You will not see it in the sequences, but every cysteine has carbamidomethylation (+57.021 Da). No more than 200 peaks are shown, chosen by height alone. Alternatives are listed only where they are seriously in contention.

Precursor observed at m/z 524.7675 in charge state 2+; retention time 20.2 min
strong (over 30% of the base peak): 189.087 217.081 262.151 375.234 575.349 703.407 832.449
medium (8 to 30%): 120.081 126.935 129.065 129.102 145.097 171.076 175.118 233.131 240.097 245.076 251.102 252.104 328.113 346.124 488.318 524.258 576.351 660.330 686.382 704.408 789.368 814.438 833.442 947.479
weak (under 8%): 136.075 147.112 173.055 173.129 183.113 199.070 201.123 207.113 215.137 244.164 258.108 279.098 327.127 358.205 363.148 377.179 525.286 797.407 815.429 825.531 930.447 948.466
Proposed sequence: TDEQSLLSR
Estimated probability: 99%
Mods: none | Bond coverage: 8 of 8 | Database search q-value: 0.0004
Identified fragments: y1 175.118; y2 262.151; y3 375.234; y4 488.318; y5 575.349; y6 703.407; y7 832.449; y8 947.479; b2 217.081; b3 346.124; y3-NH3 358.205; y6-NH3 686.382; y7-H2O 814.438; y7-NH3 815.429; y8-NH3 930.447; b2-H2O 199.070; b3-H2O 328.113; a2 189.087; internal SL-CO 173.129; internal SL-H2O 183.113; internal SL 201.123; internal EQ-H2O 240.097; internal DE 245.076; internal EQ 258.108; y5 M+1 576.351; y6 M+1 704.408

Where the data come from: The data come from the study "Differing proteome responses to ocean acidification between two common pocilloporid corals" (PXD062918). The material is from Stylophora pistillata. The sample: material: whole body tissue; treatment: seawater pCO2 ~940 ppm; time: 62 days; medium: seawater at 28 C; method: Q Exactive HF, label-free. Protein digestion was performed with trypsin. Fragmented by HCD.